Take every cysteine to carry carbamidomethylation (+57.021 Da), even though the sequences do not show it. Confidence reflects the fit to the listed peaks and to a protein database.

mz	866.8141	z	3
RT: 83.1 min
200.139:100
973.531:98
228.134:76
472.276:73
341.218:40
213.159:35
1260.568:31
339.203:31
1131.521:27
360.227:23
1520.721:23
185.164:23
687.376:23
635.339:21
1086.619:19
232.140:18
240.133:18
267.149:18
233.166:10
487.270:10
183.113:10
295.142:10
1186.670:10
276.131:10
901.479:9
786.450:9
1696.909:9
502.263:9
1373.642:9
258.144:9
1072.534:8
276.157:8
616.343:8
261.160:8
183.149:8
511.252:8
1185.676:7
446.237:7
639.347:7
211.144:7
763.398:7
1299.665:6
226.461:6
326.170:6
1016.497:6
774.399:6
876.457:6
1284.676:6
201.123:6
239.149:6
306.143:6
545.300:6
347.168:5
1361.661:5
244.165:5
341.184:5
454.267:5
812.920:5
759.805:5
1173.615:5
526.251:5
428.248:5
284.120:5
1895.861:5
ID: NLISAFQKPDQGIVIPLQYPVEK at M+1, probability 90%
Monoisotopic mass: 2596.4265 Da | Share of listed intensity explained: 65% | Protein match: SH2 domain-containing protein 1A (SH2D1A, O60880) | Species: Homo sapiens | Observed mass: 2597.420 Da (M+1 peak) | Order not shown by the fragments: N1-L2, A5-G12, P16-L17, P20-V21, E22-K23
Fragment annotation:
200.139:100 "a2+"
973.531:98 "y8+"
228.134:76 "b2+"
472.276:73 "y4+"
341.218:40 "b3+"
213.159:35 "int IV"
1260.568:31 "?"
339.203:31 "int PLQ"
1131.521:27 "?"
360.227:23 "?"
1520.721:23 "?"
185.164:23 "int IV-CO"
687.376:23 "?"
635.339:21 "y5+"
1086.619:19 "y9+"
232.140:18 "?"
240.133:18 "?"
267.149:18 "?"
233.166:10 "?"
487.270:10 "y8++"
183.113:10 "int IS-H2O"
295.142:10 "?"
1186.670:10 "y10+ isotope"
276.131:10 "int FQ"
901.479:9 "?"
786.450:9 "?"
1696.909:9 "?"
502.263:9 "int PLQY"
1373.642:9 "?"
258.144:9 "y2-H2O+"
1072.534:8 "?"
276.157:8 "y2+"
616.343:8 "?"
261.160:8 "?"
183.149:8 "int IP-CO"
511.252:8 "int PDQGI"
1185.676:7 "y10+"
446.237:7 "?"
639.347:7 "?"
211.144:7 "int IP"
763.398:7 "y6+"
1299.665:6 "b12+"
226.461:6 "?"
326.170:6 "int PVE"
1016.497:6 "?"
774.399:6 "?"
876.457:6 "?"
1284.676:6 "?"
201.123:6 "int IS"
239.149:6 "?"
306.143:6 "int SAF"
545.300:6 "?"
347.168:5 "int AFQ"
1361.661:5 "?"
244.165:5 "?"
341.184:5 "int KPD"
454.267:5 "y4-H2O+"
812.920:5 "?"
759.805:5 "?"
1173.615:5 "?"
526.251:5 "?"
428.248:5 "b4+"
284.120:5 "?"
1895.861:5 "?"

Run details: The biological source of the sample is Homo sapiens. Experimental condition: clinical group: rheumatoid arthritis; material: CD19+ B cells; treatment: tocilizumab; time: 4 months; method: LC-MS/MS Q Exactive. Cleaved with trypsin. Fragmentation was done with HCD.